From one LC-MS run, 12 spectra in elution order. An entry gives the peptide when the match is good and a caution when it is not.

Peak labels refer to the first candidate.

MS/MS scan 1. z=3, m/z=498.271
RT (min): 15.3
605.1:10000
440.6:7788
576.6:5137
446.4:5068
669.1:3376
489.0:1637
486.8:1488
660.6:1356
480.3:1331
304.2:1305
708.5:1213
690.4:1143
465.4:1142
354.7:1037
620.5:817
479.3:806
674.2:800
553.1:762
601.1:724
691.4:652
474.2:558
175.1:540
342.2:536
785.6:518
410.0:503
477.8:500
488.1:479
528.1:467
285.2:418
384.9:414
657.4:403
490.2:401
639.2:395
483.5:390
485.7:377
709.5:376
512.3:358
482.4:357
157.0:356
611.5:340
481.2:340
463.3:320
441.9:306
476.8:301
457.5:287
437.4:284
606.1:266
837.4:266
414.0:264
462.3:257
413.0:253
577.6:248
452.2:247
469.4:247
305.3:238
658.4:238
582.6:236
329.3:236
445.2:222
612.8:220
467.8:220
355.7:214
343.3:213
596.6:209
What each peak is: 175.1 is y1 +R, 576.6 is y11 2+, 605.1 is y12 2+ +G, 669.1 is y13 2+ +Q, 446.4 is y13 3+, 479.3 is y14 3+ +V, 285.2 is b3 +GVQ, 342.2 is b4 +G
Hits:
1. GVQGPP(ox)GPTGKP(ox)GRR, probability 45%
2. GVQGPPGP(ox)TGKP(ox)GRR, probability 20%
The fragments leave the site open.

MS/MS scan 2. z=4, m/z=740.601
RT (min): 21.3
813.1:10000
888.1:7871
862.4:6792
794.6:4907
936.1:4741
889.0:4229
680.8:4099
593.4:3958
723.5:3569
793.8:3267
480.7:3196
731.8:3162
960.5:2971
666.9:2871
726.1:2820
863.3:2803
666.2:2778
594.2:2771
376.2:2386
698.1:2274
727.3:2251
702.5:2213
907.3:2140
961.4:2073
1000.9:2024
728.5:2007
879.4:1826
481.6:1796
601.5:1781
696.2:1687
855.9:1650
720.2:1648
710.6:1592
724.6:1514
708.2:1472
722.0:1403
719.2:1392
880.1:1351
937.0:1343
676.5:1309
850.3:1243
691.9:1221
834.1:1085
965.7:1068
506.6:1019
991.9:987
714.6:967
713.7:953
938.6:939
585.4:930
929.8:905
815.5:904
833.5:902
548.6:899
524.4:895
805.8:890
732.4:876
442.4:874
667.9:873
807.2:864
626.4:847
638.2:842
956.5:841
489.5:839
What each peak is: 376.2 is y4, 676.5 is y7 +KGD, 960.5 is y10 +P(ox)GN, 480.7 is y10 2+, 593.4 is y13 2+ +PGA, 815.5 is y18 2+, 793.8 is y26 3+, 813.1 is y27 3+ +G, 794.6 is b18 2+, 862.4 is b29 3+, 888.1 is b20 2+ or y29 3+, 936.1 is y20 2+ or y31 3+, 961.4 is y10 M+1
Hits:
1. GPSGPQGPSGPP(ox)GP(ox)KGNSGEPGAP(ox)GNKGDTGAK, probability 20%
2. GPSGPQGPSGP(ox)P(ox)GPKGNSGEPGAP(ox)GNKGDTGAK, probability 15%
3. GPSGPQGP(ox)SGPP(ox)GPKGNSGEPGAP(ox)GNKGDTGAK, probability 10%
4. GPSGP(ox)QGPSGPP(ox)GPKGNSGEPGAP(ox)GNKGDTGAK, probability 5%
The fragments leave the site open.

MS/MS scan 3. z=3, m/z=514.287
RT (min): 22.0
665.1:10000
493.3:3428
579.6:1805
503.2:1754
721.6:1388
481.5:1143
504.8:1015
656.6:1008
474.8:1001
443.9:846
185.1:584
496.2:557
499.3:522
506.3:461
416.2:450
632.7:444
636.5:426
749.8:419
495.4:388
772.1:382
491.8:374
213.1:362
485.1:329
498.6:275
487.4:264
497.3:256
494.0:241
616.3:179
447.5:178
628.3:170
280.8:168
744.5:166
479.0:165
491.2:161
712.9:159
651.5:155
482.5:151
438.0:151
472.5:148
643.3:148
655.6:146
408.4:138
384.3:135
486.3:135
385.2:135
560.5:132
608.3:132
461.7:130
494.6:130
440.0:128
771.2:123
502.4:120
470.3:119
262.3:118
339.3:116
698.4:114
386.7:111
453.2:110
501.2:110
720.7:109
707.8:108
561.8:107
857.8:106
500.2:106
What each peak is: 503.2 is y4, 579.6 is y9 2+, 636.5 is y10 2+ +N, 665.1 is y11 2+ +G, 443.9 is y11 3+, 721.6 is y12 2+ +L, 213.1 is b2 +VL, 185.1 is a2, 481.5 is b5 or y12 3+
Hits:
1. VLGNPK(cam)NEELKSR, probability 50%
2. VLGNPKNEELK(cam)SR, probability 15%
3. VLGNPKNE(cam)ELKSR, probability 5%
The fragments leave the site open.

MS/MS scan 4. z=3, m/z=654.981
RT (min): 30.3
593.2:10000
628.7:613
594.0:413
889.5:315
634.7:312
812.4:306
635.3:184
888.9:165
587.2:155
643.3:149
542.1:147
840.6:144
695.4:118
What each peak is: nothing assigned
Hits: no confident match

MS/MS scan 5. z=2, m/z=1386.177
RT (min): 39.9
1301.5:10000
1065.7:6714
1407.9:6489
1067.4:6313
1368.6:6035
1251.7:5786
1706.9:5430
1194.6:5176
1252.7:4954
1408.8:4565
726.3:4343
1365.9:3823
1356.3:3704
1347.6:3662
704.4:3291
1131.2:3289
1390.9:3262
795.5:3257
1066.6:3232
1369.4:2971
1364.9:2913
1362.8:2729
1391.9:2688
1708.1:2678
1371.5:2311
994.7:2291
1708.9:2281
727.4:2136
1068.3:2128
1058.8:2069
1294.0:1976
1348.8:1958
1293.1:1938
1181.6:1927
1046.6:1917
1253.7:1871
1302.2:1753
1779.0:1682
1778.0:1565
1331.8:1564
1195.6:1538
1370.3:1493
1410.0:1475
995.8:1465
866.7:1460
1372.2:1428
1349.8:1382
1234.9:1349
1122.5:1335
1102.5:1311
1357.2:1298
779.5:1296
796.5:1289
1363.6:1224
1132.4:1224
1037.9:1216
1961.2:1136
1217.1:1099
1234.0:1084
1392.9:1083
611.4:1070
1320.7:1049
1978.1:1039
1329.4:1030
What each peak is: nothing assigned
Hits: unknown

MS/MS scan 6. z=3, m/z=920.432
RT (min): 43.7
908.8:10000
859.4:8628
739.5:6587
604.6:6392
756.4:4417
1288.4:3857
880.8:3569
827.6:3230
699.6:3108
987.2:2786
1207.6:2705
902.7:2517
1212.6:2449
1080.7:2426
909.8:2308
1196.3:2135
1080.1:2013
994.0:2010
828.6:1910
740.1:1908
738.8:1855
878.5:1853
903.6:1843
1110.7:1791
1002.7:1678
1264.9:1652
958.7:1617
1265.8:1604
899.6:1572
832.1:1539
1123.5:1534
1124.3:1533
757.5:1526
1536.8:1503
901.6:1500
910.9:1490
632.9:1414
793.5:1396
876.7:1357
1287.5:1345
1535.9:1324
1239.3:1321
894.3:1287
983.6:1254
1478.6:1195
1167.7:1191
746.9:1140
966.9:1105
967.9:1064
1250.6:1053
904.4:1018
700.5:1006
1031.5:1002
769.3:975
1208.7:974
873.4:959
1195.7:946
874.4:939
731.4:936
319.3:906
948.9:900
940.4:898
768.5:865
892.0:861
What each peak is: nothing assigned
Hits: unknown

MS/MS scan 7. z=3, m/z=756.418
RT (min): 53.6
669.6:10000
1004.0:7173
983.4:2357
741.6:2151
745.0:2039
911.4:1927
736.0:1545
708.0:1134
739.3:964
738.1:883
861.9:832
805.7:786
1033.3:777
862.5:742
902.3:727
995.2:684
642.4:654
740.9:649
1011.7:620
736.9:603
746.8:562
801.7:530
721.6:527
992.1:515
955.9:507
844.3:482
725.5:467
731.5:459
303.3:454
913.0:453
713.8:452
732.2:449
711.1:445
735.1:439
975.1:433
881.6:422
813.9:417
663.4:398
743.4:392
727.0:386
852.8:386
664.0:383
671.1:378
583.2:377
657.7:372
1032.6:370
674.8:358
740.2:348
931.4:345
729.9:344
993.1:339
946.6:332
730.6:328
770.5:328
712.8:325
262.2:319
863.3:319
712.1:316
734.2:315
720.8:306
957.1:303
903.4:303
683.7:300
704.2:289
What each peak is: nothing assigned
Hits: unidentified

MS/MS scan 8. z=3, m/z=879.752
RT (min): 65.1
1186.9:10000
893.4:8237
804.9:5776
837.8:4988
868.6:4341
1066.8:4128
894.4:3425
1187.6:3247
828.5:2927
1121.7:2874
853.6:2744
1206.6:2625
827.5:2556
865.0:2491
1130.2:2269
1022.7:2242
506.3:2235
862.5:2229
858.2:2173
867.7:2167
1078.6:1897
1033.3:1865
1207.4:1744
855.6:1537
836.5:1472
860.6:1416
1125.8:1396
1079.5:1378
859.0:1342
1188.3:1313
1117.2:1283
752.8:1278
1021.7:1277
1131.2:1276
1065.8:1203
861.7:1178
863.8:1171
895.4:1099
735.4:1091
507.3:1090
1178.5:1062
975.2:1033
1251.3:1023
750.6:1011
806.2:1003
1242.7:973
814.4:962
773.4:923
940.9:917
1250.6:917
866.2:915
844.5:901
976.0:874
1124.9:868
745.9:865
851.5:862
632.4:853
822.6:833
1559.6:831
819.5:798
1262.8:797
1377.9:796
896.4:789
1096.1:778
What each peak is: nothing assigned
Hits: unassigned

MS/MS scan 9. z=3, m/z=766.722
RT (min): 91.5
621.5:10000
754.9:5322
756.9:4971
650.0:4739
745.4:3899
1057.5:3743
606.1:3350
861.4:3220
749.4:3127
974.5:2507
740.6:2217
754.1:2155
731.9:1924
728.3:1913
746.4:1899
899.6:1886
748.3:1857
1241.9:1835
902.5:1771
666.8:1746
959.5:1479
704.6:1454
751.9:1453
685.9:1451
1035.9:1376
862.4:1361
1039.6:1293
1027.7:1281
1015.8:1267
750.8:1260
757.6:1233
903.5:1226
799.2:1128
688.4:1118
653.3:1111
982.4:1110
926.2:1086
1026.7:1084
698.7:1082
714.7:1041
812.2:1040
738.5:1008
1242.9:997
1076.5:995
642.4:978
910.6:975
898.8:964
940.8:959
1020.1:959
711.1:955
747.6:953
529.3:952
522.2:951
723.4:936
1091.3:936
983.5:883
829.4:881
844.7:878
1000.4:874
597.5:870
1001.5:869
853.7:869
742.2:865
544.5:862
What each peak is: 688.4 is y5, 902.5 is y7 +DV, 1015.8 is y8 +I, 1241.9 is y10 +PE, 621.5 is y10 2+, 685.9 is y11 2+ +E, 1057.5 is b8, 529.3 is b8 2+, 1020.1 is b16 2+, 653.3 is b5-NH3, 1039.6 is b8-H2O, 642.4 is b10 2+ or a5, 903.5 is y7 M+1, 1242.9 is y10 M+1
Hits:
1. EVK(cam)QQEEEPEIDVWELLK, probability 30%
2. (cam)-EVKQQEEEPEIDVWELLK, probability 10%
3. EVKQQE(cam)EEPEIDVWELLK, probability 10%
4. E(cam)VKQQEEEPEIDVWELLK, probability 10%
The fragments leave the site open.

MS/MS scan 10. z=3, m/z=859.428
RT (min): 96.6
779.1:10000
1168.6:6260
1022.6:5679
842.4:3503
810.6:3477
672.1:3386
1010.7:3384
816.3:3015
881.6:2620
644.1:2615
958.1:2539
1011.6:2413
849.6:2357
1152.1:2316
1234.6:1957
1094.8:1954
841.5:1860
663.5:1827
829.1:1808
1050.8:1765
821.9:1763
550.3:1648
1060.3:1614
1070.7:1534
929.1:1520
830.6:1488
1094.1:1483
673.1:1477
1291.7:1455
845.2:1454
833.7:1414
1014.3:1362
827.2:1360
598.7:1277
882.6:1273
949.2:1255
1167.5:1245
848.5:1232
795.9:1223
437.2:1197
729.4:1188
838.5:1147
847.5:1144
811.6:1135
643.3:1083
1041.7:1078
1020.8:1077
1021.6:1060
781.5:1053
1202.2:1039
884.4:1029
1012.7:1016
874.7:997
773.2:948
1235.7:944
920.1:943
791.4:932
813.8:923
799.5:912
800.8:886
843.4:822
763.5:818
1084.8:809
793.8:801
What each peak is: 437.2 is y3 +FDR, 550.3 is y4 +L, 663.5 is y5 +L, 810.6 is y6 +F, 881.6 is y7 +A, 1010.7 is y8 +E, 1050.8 is y16 2+, 1094.1 is y17 2+ +S, 779.1 is y18 3+ +F, 791.4 is b6, 1291.7 is b10, 848.5 is b13 2+ +FKE, 1014.3 is b16 2+ +AFL, 1070.7 is b17 2+ +L, 763.5 is a6 or b18 3+, 811.6 is y6 M+1, 882.6 is y7 M+1, 1011.6 is y8 M+1
Hits:
1. IEFSK(cam)EQQEDFKEAFLLFDR, probability 30%
2. IEFSKEQQEDFK(cam)EAFLLFDR, probability 15%
3. IEFSKEQQED(cam)FKEAFLLFDR, probability 15%
The fragments leave the site open.

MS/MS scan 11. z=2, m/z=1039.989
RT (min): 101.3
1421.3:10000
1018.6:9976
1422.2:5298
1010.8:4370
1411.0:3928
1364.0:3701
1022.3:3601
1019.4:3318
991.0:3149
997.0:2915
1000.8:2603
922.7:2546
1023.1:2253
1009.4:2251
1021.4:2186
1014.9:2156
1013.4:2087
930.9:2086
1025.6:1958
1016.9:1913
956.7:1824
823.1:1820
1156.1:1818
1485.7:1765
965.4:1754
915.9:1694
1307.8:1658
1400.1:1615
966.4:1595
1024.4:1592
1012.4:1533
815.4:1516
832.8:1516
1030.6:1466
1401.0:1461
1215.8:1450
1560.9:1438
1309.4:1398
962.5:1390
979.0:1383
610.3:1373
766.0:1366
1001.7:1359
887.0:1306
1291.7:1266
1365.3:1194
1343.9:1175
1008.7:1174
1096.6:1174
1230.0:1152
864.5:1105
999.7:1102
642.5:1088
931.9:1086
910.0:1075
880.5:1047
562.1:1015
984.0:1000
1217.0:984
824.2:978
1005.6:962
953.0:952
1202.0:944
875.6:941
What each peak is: 864.5 is y8
Hits:
1. (carb)-YKAISDELDHALNDMTSI, probability 30%
2. YK(carb)AISDELDHALNDMTSI, probability 5%
The fragments leave the site open.

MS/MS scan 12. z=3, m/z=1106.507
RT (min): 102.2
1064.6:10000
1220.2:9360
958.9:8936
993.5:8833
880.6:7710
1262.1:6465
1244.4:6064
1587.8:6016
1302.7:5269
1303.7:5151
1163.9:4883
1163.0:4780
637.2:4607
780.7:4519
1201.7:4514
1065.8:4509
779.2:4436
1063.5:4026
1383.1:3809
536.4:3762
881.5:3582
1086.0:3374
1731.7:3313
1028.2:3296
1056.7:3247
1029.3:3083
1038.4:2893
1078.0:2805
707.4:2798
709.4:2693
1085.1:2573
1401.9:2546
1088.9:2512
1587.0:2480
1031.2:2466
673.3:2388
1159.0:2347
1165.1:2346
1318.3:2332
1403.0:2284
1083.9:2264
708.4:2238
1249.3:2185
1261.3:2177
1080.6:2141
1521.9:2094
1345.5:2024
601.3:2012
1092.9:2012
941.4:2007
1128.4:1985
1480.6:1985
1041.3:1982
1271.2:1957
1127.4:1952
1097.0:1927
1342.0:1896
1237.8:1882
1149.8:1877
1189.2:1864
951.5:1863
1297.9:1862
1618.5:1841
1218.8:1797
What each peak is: 536.4 is y4, 637.2 is y5 +T, 880.6 is y8 +TAA, 993.5 is y9 +L, 1064.6 is y10 +A, 1201.7 is y11 +H, 1302.7 is y12 +T, 1401.9 is y13 +V, 1587.0 is y15 +NA, 1189.2 is y23 2+, 1318.3 is y26 2+ +NSG, 941.4 is b8, 1244.4 is b11 +STD, 1345.5 is b12 +T, 1618.5 is b15 +SSV, 1731.7 is b16 +I, 958.9 is b18 2+ +NA, 1127.4 is b21 2+ +VTH, 1163.0 is b22 2+ +A, 1521.9 is b29 2+, 779.2 is y7 or b6-H2O, 1261.3 is y25 2+ or b24-H2O 2+, 881.5 is y8 M+1, 1065.8 is y10 M+1, 1303.7 is y12 M+1, 1403.0 is y13 M+1
Hits:
1. M(ox)E(-h2o)TYC(cam)NSGSTDTSSVINAVTHALTAATPYTR, probability 40%
2. M(ox)ET(-h2o)YC(cam)NSGSTDTSSVINAVTHALTAATPYTR, probability 35%
The fragments leave the site open.

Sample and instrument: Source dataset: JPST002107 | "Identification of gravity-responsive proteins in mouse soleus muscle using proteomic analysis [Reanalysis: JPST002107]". Derived from Mus musculus. enzyme=trypsin. MS/MS acquired on LTQ Orbitrap Elite. Fragment tolerance: 0.5 m/z.